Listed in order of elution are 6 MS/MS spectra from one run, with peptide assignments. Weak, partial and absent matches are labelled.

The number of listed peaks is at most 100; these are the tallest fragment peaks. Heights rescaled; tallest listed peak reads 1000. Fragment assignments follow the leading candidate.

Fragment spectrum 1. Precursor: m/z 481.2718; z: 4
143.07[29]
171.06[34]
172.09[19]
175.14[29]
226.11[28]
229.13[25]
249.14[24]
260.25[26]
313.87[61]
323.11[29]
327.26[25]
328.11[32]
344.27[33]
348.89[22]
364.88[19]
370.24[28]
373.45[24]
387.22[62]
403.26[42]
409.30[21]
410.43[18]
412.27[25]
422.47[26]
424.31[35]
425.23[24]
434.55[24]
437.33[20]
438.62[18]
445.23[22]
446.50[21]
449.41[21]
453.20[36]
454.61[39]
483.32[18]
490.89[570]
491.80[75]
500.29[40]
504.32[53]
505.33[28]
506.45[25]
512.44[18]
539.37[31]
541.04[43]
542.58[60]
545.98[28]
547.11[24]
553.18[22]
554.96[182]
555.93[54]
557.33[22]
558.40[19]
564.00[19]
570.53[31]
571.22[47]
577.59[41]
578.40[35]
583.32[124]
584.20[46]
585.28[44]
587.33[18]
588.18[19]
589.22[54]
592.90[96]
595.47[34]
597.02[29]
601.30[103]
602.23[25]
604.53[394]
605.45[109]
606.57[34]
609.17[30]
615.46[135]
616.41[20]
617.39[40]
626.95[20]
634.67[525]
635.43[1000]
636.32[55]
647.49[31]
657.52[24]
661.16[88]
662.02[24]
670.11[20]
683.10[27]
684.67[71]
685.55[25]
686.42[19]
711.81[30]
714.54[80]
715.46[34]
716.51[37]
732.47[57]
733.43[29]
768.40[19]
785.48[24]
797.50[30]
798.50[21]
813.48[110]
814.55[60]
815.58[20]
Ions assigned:
- 175.14: y1
- 539.37: y4
- 490.89: y8^2+
- 554.96: y9^2+
- 604.53: y10^2+
- 661.16: y11^2+
- 387.22: b3
- 500.29: b4
- 601.30: b5
- 714.54: b6
- 813.48: b7
- 602.23: b5 M+1
- 715.46: b6 M+1
- 814.55: b7 M+1
Interpretation: RTEITIVKPQESAHRR isolated at M+1
Confidence: 75%
Close rivals: RTEITIVKPQ(deam)ESAHRR 10%
Either deamidation, or the instrument picked a heavier isotope.
Protein: Septin-9 (SEPTIN9, Q9UHD8)
Protein's organism: Homo sapiens

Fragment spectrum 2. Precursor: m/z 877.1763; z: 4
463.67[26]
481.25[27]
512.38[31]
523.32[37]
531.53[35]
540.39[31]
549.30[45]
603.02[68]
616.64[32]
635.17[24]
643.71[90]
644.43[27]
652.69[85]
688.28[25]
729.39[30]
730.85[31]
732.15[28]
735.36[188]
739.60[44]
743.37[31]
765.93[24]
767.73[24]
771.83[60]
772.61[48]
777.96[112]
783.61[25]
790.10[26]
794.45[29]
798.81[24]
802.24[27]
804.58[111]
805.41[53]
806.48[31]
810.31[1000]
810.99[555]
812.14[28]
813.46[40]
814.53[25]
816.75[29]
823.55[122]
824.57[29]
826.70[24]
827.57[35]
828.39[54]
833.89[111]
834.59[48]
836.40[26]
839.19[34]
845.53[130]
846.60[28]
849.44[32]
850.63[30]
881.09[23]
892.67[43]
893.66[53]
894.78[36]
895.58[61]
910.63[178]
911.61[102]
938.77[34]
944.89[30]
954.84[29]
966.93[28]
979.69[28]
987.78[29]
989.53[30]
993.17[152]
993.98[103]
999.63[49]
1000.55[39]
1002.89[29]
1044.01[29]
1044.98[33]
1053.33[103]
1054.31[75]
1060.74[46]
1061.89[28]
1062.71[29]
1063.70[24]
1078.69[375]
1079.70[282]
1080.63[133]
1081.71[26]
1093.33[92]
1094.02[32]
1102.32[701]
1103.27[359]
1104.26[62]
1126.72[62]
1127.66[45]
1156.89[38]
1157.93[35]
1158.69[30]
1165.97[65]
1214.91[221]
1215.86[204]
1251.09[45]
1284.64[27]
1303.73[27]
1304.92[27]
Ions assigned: none
Interpretation: unidentified

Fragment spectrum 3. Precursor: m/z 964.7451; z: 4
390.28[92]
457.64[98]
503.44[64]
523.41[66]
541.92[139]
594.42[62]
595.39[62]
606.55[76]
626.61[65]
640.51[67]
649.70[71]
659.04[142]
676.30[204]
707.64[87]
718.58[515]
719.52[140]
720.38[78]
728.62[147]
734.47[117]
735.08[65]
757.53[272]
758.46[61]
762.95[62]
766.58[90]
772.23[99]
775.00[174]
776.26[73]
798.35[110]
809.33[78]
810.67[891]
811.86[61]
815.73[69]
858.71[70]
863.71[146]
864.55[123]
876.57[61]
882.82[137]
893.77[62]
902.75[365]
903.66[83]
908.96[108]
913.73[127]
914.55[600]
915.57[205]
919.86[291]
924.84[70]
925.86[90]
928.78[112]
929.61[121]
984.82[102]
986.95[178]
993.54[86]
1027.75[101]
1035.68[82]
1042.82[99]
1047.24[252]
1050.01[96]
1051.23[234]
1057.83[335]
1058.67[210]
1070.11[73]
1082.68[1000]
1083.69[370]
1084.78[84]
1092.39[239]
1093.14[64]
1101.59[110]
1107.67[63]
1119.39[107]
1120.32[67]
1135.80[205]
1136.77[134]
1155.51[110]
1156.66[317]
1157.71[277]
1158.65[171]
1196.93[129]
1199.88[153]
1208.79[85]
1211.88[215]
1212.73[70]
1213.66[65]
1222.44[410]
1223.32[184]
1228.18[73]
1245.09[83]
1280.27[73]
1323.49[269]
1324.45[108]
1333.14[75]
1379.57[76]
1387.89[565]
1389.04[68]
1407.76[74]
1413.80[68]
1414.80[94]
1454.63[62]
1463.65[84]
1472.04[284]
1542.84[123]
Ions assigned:
- 390.28: y3
- 503.44: y4
- 718.58: y6
- 914.55: y8
- 1082.68: y10
- 541.92: y10^2+
- 1211.88: y11
- 606.55: y11^2+
- 1413.80: y13
- 707.64: y13^2+
- 1542.84: y14
- 1119.39: y21^2+
- 626.61: b5
- 757.53: b6
- 640.51: b11^2+
- 676.30: b12^2+
- 775.00: b14^2+
- 810.67: b15^2+
- 902.75: b17^2+
- 986.95: b19^2+
- 1222.44: b23^2+
- 1323.49: b25^2+
- 882.82: b25^3+
- 1387.89: b26^2+
- 925.86: b26^3+
- 1472.04: b28^2+
- 1047.24: b30^3+
- 1156.66: b33^3+
- 1092.39: b21-H2O^2+
- 772.23: y14^2+ or b22^3+
- 719.52: y6 M+1
- 758.46: b6 M+1
- 915.57: y8 M+1
- 1083.69: y10 M+1
- 1212.73: y11 M+1
Interpretation: RVEIQMPKPAEAPTAPSPAQTLEN(deam)SEPAPVSQLQSR
Confidence: 25%
Close rivals: RVEIQMPKPAEAPTAPSPAQ(deam)TLENSEPAPVSQLQSR 25%; RVEIQ(deam)MPKPAEAPTAPSPAQTLENSEPAPVSQLQSR 15%
Same sequence; the site is what is uncertain.

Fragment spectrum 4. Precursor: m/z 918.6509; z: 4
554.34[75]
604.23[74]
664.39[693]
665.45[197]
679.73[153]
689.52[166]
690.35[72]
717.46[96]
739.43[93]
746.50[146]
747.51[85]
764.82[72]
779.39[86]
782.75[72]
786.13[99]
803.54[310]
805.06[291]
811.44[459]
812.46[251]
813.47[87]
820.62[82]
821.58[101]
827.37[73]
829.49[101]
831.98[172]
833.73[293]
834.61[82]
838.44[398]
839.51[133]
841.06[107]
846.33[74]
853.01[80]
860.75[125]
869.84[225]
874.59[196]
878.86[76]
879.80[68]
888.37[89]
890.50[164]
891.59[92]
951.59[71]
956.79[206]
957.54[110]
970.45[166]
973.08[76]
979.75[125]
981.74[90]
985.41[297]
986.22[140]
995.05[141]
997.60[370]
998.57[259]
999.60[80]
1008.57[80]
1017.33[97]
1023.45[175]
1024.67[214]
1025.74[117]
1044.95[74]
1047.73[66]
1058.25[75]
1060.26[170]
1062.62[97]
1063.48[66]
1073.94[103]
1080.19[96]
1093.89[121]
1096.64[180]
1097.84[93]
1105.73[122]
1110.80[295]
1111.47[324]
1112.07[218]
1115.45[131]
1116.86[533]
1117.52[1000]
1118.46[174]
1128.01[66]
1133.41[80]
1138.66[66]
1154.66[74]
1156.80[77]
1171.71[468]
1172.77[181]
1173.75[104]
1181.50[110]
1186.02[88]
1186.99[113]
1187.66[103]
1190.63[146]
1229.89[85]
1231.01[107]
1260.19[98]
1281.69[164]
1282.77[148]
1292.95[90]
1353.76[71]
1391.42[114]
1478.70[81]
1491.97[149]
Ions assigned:
- 689.52: y7
- 746.50: y8
- 803.54: y9
- 890.50: y10
- 1062.62: y12
- 1190.63: y13
- 1187.66: y25^2+
- 1117.52: y34^3+
- 1171.71: y35^3+
- 604.23: b6
- 717.46: b7
- 1024.67: b20^2+
- 1391.42: b27^2+
- 1491.97: b30^2+
- 888.37: b9-NH3
- 690.35: y7 M+1
- 747.51: y8 M+1
- 891.59: y10 M+1
- 1063.48: y12 M+1
Interpretation: SAYPGQITSNMFCAGYLEGGKDSCQGDSGGPVVCSGK isolated at M+1
Confidence: 50%
Close rivals: SAYPGQITSNMFCAGYLEGGKDSCQ[+0.9840]GDSGGPVVCSGK 20%

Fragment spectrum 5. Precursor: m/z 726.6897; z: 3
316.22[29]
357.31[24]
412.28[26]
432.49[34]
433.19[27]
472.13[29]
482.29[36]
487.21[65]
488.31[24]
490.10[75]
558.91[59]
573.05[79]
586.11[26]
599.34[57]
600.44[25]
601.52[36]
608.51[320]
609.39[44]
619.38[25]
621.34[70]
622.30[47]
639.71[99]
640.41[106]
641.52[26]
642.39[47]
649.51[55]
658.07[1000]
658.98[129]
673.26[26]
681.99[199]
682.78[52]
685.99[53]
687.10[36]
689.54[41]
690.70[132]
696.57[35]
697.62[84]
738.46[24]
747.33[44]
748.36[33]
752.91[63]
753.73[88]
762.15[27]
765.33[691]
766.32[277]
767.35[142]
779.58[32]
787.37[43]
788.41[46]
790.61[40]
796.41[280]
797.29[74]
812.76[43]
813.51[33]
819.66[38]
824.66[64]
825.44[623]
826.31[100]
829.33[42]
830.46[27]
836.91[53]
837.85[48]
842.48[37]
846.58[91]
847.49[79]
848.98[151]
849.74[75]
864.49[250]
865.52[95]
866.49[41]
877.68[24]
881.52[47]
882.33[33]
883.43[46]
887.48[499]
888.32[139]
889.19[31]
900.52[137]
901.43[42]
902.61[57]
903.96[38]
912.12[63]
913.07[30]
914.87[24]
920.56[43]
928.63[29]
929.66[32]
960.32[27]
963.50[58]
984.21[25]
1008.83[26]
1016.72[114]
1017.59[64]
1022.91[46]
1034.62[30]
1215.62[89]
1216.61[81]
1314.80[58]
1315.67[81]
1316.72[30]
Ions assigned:
- 621.34: y5
- 765.33: y7
- 864.49: y8
- 963.50: y9
- 1034.62: y10
- 639.71: y12^2+
- 846.58: y16^2+
- 487.21: b5
- 787.37: b8
- 900.52: b9
- 1215.62: b12
- 608.51: b12^2+
- 1314.80: b13
- 658.07: b13^2+
- 1016.72: b20^2+
- 488.31: b5 M+1
- 766.32: y7 M+1
- 865.52: y8 M+1
- 901.43: b9 M+1
- 1216.61: b12 M+1
Interpretation: VNAAMN(deam)GQLPFAVVGSMDEVK
Confidence: 85%
Close rivals: VN(deam)AAMNGQLPFAVVGSMDEVK 5%
Same sequence; the site is what is uncertain.
Formula: C94H152N24O31S2
Monoisotopic mass: 2177.0497 Da
Bond coverage: 9 of 20
Protein: Septin-10 (SEPTIN10, Q9P0V9)
Protein's organism: Homo sapiens

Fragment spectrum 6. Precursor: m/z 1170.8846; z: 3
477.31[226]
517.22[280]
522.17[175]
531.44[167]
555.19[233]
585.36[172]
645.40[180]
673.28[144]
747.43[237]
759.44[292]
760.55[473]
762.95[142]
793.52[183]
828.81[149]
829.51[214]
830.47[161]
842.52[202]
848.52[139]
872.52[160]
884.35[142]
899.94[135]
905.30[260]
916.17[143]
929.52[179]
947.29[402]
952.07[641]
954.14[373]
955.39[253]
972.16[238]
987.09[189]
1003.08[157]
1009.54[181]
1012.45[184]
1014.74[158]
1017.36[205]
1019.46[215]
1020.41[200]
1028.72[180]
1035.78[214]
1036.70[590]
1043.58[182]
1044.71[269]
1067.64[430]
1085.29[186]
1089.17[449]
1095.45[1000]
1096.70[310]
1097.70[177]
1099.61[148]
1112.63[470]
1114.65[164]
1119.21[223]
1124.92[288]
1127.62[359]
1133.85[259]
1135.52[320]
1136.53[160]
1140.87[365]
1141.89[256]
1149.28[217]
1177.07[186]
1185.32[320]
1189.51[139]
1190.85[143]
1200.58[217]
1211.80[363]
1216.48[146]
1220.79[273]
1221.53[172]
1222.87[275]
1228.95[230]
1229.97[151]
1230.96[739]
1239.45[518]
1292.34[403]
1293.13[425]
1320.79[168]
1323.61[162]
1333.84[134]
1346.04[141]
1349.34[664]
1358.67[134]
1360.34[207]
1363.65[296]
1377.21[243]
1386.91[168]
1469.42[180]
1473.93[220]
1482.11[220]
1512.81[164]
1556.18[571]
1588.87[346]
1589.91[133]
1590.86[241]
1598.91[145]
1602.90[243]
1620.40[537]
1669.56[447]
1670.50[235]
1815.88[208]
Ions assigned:
- 531.44: y4
- 645.40: y5
- 759.44: y6
- 872.52: y7
- 1221.53: y9
- 1019.46: y16^2+
- 1185.32: y19^2+
- 1292.34: y21^2+
- 829.51: b8
- 1043.58: b10
- 1358.67: b13
- 1588.87: b15
- 1095.45: b20^2+
- 1589.91: b15 M+1
Interpretation: TPEVTCVVVDVSQ[+0.9840]DDPEVQFTWYINNEQVR
Confidence: 50%
Close rivals: TPEVTCVVVDVSQDDPEVQFTWYIN[+0.9840]NEQVR 20%; TPEVTCVVVDVSQDDPEVQ[+0.9840]FTWYINNEQVR 10%; TPEVTCVVVDVSQDDPEVQFTWYINN[+0.9840]EQVR 5%
Same sequence; the site is what is uncertain.

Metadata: Material from Homo sapiens was analysed. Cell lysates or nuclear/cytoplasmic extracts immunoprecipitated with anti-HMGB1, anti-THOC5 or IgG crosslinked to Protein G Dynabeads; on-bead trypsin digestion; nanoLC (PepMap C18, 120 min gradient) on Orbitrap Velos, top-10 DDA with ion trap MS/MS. enzyme=trypsin. Fragmentation: CID; instrument: LTQ Orbitrap Velos. Low-resolution MS/MS; allow 0.5 m/z on fragment masses.